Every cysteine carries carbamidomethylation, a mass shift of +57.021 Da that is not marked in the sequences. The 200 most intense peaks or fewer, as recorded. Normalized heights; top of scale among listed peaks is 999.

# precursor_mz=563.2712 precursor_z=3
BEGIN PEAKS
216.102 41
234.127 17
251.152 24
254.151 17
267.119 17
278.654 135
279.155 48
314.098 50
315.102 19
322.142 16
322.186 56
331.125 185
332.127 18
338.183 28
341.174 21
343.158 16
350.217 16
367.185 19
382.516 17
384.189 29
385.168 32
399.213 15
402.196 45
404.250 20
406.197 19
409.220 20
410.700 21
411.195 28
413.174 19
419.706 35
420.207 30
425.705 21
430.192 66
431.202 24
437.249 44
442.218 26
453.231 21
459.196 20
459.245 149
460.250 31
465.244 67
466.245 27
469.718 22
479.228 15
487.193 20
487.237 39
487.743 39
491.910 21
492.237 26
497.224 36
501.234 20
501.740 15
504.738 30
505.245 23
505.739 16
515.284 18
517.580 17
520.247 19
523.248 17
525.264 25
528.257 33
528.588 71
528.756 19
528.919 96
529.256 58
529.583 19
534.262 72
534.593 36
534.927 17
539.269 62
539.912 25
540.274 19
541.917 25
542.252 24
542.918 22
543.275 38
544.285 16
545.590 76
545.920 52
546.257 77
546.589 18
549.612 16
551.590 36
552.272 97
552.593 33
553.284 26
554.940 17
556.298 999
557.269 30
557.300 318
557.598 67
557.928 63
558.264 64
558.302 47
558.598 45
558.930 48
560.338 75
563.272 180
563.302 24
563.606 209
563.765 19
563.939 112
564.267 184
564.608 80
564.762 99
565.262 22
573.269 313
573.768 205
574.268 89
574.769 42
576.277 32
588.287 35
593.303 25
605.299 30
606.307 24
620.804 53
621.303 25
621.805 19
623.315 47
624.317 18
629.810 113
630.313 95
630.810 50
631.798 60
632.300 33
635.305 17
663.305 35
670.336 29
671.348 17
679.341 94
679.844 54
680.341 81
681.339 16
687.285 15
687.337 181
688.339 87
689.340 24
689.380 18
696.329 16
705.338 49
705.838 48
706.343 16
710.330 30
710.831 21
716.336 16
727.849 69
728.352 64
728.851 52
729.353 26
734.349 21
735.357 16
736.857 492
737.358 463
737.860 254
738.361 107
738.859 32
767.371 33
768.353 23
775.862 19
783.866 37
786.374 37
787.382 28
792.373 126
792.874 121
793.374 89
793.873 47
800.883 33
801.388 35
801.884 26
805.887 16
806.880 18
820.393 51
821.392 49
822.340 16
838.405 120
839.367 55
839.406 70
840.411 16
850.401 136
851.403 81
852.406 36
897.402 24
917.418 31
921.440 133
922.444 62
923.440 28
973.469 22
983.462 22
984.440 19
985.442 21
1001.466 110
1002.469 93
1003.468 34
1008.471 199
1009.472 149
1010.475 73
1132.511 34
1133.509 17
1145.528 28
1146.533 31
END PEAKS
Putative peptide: SQDVLHSAYMPHFR
Conf.: 99%
Mods: none
Chemical formula: C75H110N22O21S
Calculated monoisotopic mass: 1686.7937 Da
Matched intensity: 75%
Bond coverage: 12 of 13
Fragment annotation:
| m/z | ion |
|---|---|
| 556.298 | y_4 |
| 736.857 | y_12^2 |
| 737.358 | y_12^2 13C |
| 557.300 | y_4 13C |
| 573.269 | y_9^2 |
| 737.860 | y_12^2 13C2 |
| 563.606 | prec^3 13C |
| 573.768 | y_9^2 13C |
| 1008.471 | y_8 |
| 331.125 | b_3 |
| 687.337 | y_5 |
| 563.272 | prec^3 |
| 459.245 | y_3 |
| 1009.472 | y_8 13C |
| 850.401 | y_6 |
| 278.654 | y_4^2 |
| 921.440 | y_7 |
| 792.373 | y_13-NH3^2 |
| 792.874 | y_13-NH3^2 13C |
| 838.405 | b_8 |
| 629.810 | y_10^2 |
| 563.939 | prec^3 13C2 |
| 1001.466 | b_9 |
| 738.361 | y_12^2 13C3 |
| 630.313 | y_10^2 13C |
| 679.341 | y_11^2 |
| 1002.469 | b_9 13C |
| 574.268 | y_9^2 13C2 |
| 793.374 | y_13-NH3^2 13C2 |
| 688.339 | y_5 13C |
| 680.341 | y_11^2 13C2 |
| 851.403 | y_6 13C |
| 1010.475 | y_8 13C2 |
| 534.262 | y_13^3 |
| 839.406 | b_8 13C |
| 727.849 | y_12-H2O^2 |
| 557.598 | prec-NH3^3 |
| 465.244 | DVLH internal |
| 430.192 | b_4 |
| 728.352 | y_12-H2O^2 13C |
| 558.264 | prec-NH3^3 13C2 |
| 557.928 | prec-NH3^3 13C |
| 539.269 | y_4-NH3 |
| 922.444 | y_7 13C |
| 322.186 | y_2 |
| 679.844 | y_11^2 13C |
| 620.804 | y_10-H2O^2 |
| 728.851 | y_12-H2O^2 13C2 |
| 820.393 | b_8-H2O |
| 630.810 | y_10^2 13C2 |
| 314.098 | b_3-NH3 |
| 821.392 | b_8-H2O 13C |
| 279.155 | y_4^2 13C |
| 793.873 | y_13-NH3^2 13C3 |
| 558.598 | prec-NH3^3 13C3 |
| 402.196 | a_4 |
| 437.249 | VLHS internal |
| 574.769 | y_9^2 13C3 |
| 543.275 | b_5 |
| 534.593 | y_13^3 13C |
| 852.406 | y_6 13C2 |
| 801.388 | y_13^2 13C |
| 419.706 | b_8^2 |
| 663.305 | b_6-NH3 |
| 1132.511 | b_10 |
| 1003.468 | b_9 13C2 |
| 800.883 | y_13^2 |
| 767.371 | b_7 |
| 460.250 | y_3 13C |
| 1146.533 | y_9 13C |
| 420.207 | b_8^2 13C |
| 504.738 | y_8^2 |
| 557.269 | prec-H2O^3 |
| 384.189 | b_7^2 |
| 670.336 | y_11-H2O^2 |
| 411.195 | b_8-NH3^2 |
| 923.440 | y_7 13C2 |
| 338.183 | LHS internal |
| 1145.528 | y_9 |
| 466.245 | DVLH internal 13C |
| 442.218 | y_3-NH3 |
| 729.353 | y_12-H2O^2 13C3 |
| 801.884 | y_13^2 13C2 |
| 492.237 | b_9-H2O^2 |
| 525.264 | b_5-H2O |
| 621.303 | y_10-H2O^2 13C |
| 251.152 | LH internal |
| 689.340 | y_5 13C2 |
| 505.245 | y_8^2 13C |
| 973.469 | a_9 |
| 983.462 | b_9-H2O |
| 453.231 | y_11^3 |
| 985.442 | b_9-NH3 13C |
| 410.700 | b_8-H2O^2 |
| 425.705 | y_6^2 |
| 409.220 | LHSA internal |
| 501.234 | b_9^2 |
| 459.196 | HSAY internal |
| 984.440 | b_9-NH3 |
| 315.102 | b_3-NH3 13C |
| 540.274 | y_4-NH3 13C |
| 621.805 | y_10-H2O^2 13C2 |
| 332.127 | b_3 13C |
| 515.284 | a_5 |
| 534.927 | y_13^3 13C2 |
| 1133.509 | b_10 13C |
| 840.411 | b_8 13C2 |
| 343.158 | QDV internal |
| 350.217 | VLH internal |
| 501.740 | b_9^2 13C |

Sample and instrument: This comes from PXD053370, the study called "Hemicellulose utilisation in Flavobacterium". This one is from Flavobacterium sp. F52. Recorded for this sample: strain: DSM2064 (UW101); material: whole cells; medium: minimal A medium with glucose. Proteolysis: trypsin. Acquired on Orbitrap Fusion.